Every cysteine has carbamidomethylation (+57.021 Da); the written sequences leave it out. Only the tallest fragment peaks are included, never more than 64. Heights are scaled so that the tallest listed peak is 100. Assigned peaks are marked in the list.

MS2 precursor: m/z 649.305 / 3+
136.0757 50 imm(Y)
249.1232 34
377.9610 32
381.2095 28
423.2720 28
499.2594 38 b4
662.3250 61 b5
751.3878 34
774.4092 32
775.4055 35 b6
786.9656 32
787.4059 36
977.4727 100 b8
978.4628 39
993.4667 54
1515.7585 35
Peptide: RNEVYIDSM(ox)M(ox)TNALEK, probability 0.90
Modified residues: oxidation on M9 and oxidation on M10; Chemical formula: C80H132N22O30S2; Monoisotopic mass: 1944.8921 Da; Explained intensity: 42%; Backbone bonds with an ion: 4 of 15; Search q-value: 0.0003; Protein's organism: Flavobacterium johnsoniae; Neutral mass: 1944.893 Da; Residues the ladder does not order: R1-V4, D7-S8, M9-K16

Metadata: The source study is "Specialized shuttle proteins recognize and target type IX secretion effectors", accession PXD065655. organism=Flavobacterium johnsoniae. Proteolytic enzyme: trypsin. MS/MS acquired on Q Exactive Plus. The peak lists were processed by MaxQuant, which moves fragments of known charge to their 1+ m/z.